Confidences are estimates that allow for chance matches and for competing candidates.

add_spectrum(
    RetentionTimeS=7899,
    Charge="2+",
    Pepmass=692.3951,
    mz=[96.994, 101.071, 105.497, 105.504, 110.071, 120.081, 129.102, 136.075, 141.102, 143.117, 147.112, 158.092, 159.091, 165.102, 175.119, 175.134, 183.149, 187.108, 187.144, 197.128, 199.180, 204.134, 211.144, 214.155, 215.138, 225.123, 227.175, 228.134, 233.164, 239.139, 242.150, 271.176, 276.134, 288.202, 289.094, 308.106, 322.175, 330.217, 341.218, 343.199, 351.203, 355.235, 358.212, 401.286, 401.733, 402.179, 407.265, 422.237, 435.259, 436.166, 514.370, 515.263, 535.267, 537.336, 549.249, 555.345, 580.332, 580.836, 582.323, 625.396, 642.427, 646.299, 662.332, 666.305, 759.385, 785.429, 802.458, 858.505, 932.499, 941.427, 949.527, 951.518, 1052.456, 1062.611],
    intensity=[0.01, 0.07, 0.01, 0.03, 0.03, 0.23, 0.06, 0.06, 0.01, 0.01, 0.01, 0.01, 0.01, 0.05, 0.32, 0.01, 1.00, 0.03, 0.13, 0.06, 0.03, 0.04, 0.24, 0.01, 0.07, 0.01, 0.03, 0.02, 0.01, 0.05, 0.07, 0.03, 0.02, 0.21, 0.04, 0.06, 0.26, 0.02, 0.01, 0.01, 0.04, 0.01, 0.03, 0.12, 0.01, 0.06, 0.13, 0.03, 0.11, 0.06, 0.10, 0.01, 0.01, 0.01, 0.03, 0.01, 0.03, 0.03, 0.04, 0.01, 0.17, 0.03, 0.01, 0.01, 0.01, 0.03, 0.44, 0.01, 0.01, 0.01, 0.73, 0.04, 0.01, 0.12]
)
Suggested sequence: (pyro)-QLPIFC(cam)QLILR (secure, 99%)
Chemical formula: C65H106N16O15S; Precursor mass error: +0.9 ppm; Intensity explained: 84%; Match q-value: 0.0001; From protein: Inverted formin-2 (INF2, Q27J81); Observed mass: 1382.776 Da
Peak annotations: imm. Q (101.071), imm. F (120.081), y1-NH3 (158.092), y1 (175.119), int LP-CO (183.149), a2 (197.128), int LI-CO (199.180), int LP (211.144), int QL-CO (214.155), b2 (225.123), int LI (227.175), int QL (242.150), y2-NH3 (271.176), y2 (288.202), int C(cam)Q (289.094), int FC(cam) (308.106), b3 (322.175), int QLI (355.235), int PIF (358.212), y3 (401.286), y6²⁺ (401.733), int C(cam)QL (402.179), a4 (407.265), b4 (435.259), int FC(cam)Q (436.166), y4 (514.370), int C(cam)QLI (515.263), int IFC(cam)Q (549.249), y9²⁺ (580.332), y9²⁺+i (580.836), b5 (582.323), y5-NH3 (625.396), y5 (642.427), int PIFC(cam)Q (646.299), int PIFC(cam)QL (759.385), y6-NH3 (785.429), y6 (802.458), y7-NH3 (932.499), y7 (949.527), y8 (1062.611)
Another precursor seems to contribute: TLAGLVVQLLQFQEDAFGK (3+, m/z 693.05): y1 (147.112), y2 (204.134), b2 (215.138), b4 (343.199), y3 (351.203), y4 (422.237), b6 (555.345), y6 (666.305)

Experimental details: The sample comes from Homo sapiens. The study examines how stable lentiviral overexpression of HDAC5 changes the proteome of four urothelial carcinoma cell lines (RT112, VM-Cub-1, SW1710, UM-UC-3), each compared with its vector-only control. A benign immortalized urothelial cell line (HBLAK) with vector only was included as a non-cancerous reference. Recorded for this sample: strain: HBLAK; material: cultured cells; genotype: empty vector control; health: benign urothelial; medium: CnT-Prime epithelial culture medium. The protease here was trypsin. The peptide ions were fragmented by HCD; the mass spectrometer was Q Exactive.